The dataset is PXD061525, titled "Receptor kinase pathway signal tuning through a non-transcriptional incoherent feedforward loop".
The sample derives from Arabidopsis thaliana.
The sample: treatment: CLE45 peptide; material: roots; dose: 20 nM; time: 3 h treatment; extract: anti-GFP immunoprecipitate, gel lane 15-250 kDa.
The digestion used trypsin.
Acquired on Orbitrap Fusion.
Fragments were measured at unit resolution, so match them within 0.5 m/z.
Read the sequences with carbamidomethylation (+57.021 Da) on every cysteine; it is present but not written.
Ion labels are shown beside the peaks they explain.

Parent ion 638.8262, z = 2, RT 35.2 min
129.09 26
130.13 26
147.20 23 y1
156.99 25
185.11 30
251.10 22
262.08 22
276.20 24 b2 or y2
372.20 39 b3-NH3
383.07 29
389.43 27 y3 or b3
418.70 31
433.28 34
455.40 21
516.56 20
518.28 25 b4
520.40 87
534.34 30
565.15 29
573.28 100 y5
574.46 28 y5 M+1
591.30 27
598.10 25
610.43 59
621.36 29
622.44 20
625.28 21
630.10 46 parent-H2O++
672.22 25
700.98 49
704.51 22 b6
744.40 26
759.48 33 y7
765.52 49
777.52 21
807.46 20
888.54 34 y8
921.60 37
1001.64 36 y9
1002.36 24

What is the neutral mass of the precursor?
By the relation M = (m/z − 1.00728) × 2, M is 1275.638 Da.

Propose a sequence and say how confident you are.
1. QM[Oxidation]LESVPSIEK [confident, 99%]

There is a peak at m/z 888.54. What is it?
The peak at m/z 888.54 is assigned to y8, which represents the last 8 residues (ESVPSIEK), charge 1+.